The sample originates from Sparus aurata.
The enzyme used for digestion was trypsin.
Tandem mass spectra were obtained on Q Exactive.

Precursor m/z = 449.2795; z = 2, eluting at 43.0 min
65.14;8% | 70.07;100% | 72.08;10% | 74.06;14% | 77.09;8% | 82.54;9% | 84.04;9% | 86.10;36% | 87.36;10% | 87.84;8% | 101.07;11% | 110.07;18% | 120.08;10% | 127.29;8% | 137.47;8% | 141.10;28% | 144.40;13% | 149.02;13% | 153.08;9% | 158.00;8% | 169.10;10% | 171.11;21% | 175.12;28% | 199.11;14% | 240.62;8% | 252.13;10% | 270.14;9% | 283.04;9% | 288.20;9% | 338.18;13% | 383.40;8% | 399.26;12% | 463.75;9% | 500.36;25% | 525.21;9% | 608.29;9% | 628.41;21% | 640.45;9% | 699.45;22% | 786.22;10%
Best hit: TPAQVILR
How sure: likely
Not ruled out: TPAQVLIR (long shot); TPAQVLLR (long shot)
The I/L forms fit the peaks equally well.
Precursor neutral mass: 896.544 Da
Peak assignments for the first candidate: immonium P at 70.07 | immonium L/I at 86.10 | y1 at 175.12 | internal-PA-28 at 141.10 | y4 at 500.36 | y6 at 699.45 | a2 at 171.11 | y5 at 628.41 | b2 at 199.11 | a1 at 74.06 | immonium Q at 101.07 | internal-PA at 169.10 | immonium V at 72.08 | b3-18 at 252.13 | y2 at 288.20 | b3 at 270.14 | immonium Q-17 at 84.04